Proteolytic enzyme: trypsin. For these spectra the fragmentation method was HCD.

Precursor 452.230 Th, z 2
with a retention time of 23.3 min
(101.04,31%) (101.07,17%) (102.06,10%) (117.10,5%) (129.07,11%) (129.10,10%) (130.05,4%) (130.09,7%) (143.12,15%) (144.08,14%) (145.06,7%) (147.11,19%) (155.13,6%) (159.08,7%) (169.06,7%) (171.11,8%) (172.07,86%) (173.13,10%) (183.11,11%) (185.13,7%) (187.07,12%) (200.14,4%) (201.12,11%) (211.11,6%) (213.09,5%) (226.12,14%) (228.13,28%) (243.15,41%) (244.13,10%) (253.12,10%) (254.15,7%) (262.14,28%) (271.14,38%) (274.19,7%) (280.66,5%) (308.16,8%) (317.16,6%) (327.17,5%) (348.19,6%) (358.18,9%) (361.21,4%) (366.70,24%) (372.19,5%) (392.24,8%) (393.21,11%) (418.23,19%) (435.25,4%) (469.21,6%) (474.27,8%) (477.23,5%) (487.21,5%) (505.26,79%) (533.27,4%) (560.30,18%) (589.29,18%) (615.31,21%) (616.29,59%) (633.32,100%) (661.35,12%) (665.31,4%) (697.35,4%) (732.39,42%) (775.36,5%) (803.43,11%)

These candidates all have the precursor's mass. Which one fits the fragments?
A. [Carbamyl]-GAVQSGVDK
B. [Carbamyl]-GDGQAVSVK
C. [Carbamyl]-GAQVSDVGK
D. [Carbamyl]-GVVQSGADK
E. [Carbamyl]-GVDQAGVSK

A.

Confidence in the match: 0.99
Peak labels:
m/z 101.04: b1
m/z 101.07: immonium Q
m/z 129.10: y1-H2O
m/z 130.09: y1-NH3
m/z 143.12: internal AV-CO
m/z 144.08: a2
m/z 145.06: internal SG
m/z 147.11: y1
m/z 171.11: internal AV
m/z 172.07: b2
m/z 200.14: internal VQ-CO
m/z 228.13: internal VQ
m/z 243.15: a3
m/z 244.13: y2-H2O
m/z 262.14: y2
m/z 271.14: b3
m/z 308.16: y6-H2O^2
m/z 317.16: y6^2
m/z 358.18: y7-NH3^2
m/z 361.21: y3
m/z 366.70: y7^2
m/z 372.19: internal VQSG
m/z 393.21: y8-H2O^2
m/z 418.23: y4
m/z 469.21: b5-NH3
m/z 505.26: y5
m/z 615.31: y6-H2O
m/z 616.29: y6-NH3
m/z 633.32: y6
m/z 732.39: y7
m/z 803.43: y8